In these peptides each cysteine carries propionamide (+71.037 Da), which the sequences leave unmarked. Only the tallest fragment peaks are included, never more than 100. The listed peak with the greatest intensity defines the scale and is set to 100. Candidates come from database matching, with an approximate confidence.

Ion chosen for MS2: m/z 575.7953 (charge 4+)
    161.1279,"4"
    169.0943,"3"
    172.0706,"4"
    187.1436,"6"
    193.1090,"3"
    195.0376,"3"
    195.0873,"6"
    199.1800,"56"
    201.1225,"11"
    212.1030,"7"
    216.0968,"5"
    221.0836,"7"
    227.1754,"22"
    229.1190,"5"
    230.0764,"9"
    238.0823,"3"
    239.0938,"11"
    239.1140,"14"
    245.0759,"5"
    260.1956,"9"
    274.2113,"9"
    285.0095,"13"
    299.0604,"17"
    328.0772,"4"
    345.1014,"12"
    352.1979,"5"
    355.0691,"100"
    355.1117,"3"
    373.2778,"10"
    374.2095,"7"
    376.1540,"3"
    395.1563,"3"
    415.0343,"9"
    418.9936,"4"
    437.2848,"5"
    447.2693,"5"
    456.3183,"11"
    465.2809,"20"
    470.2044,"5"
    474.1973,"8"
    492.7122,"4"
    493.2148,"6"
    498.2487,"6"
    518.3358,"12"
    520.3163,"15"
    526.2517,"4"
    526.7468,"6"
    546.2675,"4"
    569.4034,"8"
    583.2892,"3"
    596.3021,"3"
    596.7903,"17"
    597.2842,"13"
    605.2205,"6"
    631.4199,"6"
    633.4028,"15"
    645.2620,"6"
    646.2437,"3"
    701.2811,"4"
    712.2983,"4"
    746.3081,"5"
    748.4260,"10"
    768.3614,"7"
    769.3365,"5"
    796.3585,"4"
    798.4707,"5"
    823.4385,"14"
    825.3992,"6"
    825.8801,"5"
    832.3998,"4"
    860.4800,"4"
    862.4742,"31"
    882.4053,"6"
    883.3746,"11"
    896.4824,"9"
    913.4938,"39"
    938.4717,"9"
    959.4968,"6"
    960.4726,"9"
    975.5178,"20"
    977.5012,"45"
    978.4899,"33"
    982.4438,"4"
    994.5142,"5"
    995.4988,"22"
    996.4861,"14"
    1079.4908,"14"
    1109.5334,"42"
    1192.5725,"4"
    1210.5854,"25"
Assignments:
172.0706  internal-GN
187.1436  y3^2
199.1800  a2
201.1225  internal-LD-CO
212.1030  internal-PN
216.0968  internal-NT
227.1754  b2
229.1190  internal-LD
230.0764  internal-DN
239.1140  internal-TH
260.1956  y2
345.1014  internal-DND
352.1979  internal-ITH
373.2778  y3
374.2095  internal-IM(ox)L
376.1540  internal-DIM(ox)
437.2848  a4
447.2693  b4-H2O
456.3183  y4-CH4SO
465.2809  b4
474.1973  internal-PNFN(deam)
498.2487  b9^2
520.3163  y4
546.2675  b10-H2O^2
569.4034  y5-CH4SO
596.7903  b11-H2O^2
597.2842  b11-NH3^2
633.4028  y5
645.2620  internal-PNFN(deam)GN
748.4260  y6
768.3614  b14-NH3^2
798.4707  y7-CH4SO
823.4385  b7
825.8801  b15-NH3^2
862.4742  y7
882.4053  b16-NH3^2
913.4938  y8-CH4SO
938.4717  b8
959.4968  y8-H2O
960.4726  y8-NH3
977.5012  y8
995.4988  b9
1109.5334  b10
1192.5725  b11-H2O
1210.5854  b11
Sequences that fit:
#1 IITHPNFN(deam)GNTLDNDIM(ox)LIK - probable
Modified residues: deamidation on N8 and oxidation on M17
Theoretical neutral mass: 2299.1518 Da
Matched intensity: 59%
Backbone bonds with an ion: 14 of 19
Neutral mass: 2299.152 Da
Order not fixed by the main ion series: T3-H4, P5-F7, I19-K20

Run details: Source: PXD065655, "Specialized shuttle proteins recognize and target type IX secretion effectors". The material is from Flavobacterium johnsoniae. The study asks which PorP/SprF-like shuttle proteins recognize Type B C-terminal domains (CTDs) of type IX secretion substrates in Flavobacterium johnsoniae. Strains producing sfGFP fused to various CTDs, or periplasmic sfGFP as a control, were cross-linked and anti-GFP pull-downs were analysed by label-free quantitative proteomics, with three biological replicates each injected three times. Conditions of this sample: strain: CJ1827 (streptomycin-resistant derivative of ATCC 17061); material: cell lysate; medium: Casitone Yeast Extract (CYE); extract: anti-GFP co-immunoprecipitation after DSSO cross-linking. Proteins were proteolysed with trypsin. Data were collected on Q Exactive Plus. Where isotope peaks gave a fragment's charge, it was converted to its singly charged m/z.